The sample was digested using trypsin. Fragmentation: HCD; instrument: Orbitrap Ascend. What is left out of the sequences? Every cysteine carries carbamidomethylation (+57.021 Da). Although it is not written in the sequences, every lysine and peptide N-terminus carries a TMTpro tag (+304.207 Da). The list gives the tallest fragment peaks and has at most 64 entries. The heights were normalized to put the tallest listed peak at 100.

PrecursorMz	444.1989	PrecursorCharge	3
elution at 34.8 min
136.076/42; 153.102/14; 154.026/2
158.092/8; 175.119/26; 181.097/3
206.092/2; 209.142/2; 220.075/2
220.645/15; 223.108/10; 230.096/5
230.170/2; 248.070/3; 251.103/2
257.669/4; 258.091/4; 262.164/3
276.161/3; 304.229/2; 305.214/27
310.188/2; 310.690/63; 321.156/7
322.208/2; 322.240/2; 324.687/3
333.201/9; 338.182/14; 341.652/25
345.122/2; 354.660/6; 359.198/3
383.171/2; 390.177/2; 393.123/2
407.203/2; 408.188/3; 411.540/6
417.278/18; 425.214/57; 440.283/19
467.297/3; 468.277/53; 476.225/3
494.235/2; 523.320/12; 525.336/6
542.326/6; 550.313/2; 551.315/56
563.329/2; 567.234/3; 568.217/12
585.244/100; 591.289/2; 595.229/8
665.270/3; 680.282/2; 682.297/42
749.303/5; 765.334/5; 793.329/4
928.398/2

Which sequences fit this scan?
YT(ph)PCSYR - 99%

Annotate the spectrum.
mz,ion
136.076,Imm-Y
158.092,y1-NH3
175.119,y1
220.075,int. CS-CO
223.108,int. SY-CO
230.096,int. PC-CO
248.070,int. CS
251.103,int. SY
258.091,int. PC
305.214,cleaved tag
321.156,y2-NH3
338.182,y2
341.652,y5++
345.122,int. PCS
383.171,y6-H3PO4++
407.203,y3-H2O
408.188,y3-NH3
411.540,prec-H3PO4+++
425.214,y3
440.283,a1
468.277,b1
551.315,b2-H3PO4
567.234,y4-H2O
568.217,y4-NH3
585.244,y4
665.270,y5-NH3
682.297,y5
765.334,y6-H3PO4

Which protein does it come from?
Frizzled-3 (FZD3, Q9NPG1), residues 597 to 603.

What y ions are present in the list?
y1, y2, y3, y4 and y5.

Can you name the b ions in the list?
b1.

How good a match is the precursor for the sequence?
The m/z should be 444.1989 in theory, so the error is 0.0 ppm.